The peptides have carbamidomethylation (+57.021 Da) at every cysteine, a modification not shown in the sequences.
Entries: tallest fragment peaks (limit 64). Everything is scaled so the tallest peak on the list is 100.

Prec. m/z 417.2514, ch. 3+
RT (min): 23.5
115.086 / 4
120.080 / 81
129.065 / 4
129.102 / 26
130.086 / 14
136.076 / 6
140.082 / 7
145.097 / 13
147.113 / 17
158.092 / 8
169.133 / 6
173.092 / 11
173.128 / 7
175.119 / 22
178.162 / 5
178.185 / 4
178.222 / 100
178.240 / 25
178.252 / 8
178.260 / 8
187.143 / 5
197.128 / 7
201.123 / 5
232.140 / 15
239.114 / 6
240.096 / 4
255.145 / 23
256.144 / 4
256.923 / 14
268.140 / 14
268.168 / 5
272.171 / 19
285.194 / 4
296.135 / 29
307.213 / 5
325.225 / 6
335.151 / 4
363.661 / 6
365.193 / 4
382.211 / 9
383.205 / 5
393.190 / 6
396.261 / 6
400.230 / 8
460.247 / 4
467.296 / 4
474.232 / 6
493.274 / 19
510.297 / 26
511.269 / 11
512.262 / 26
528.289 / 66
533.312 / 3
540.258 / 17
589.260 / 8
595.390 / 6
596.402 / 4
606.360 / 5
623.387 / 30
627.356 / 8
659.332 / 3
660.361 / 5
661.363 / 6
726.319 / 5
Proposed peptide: KPVANLVQQPR
Match confidence: 99%
Modified residues: none | Molecular formula: C55H96N18O15 | Calculated mass: 1248.7303 Da | Precursor mass error: +1.7 ppm | Backbone bonds with an ion: 7 of 10 | Neutral mass: 1248.732 Da | Order not fixed by the main ion series: K1-V3, N5-L6
Ion assignments:
- 158.092: y1-NH3
- 175.119: y1
- 255.145: y2-NH3
- 268.168: int(PVA)
- 272.171: y2
- 307.213: b3-H2O
- 325.225: b3
- 382.211: int(PVAN)
- 383.205: y3-NH3
- 396.261: b4
- 400.230: y3
- 493.274: b5-NH3
- 528.289: y4
- 595.390: a6
- 606.360: b6-NH3
- 623.387: b6
- 627.356: y5

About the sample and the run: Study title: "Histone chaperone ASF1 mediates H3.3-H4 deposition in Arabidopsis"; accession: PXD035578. Sampled organism(s): Arabidopsis thaliana. The protease here was trypsin. Spectra were acquired by HCD fragmentation.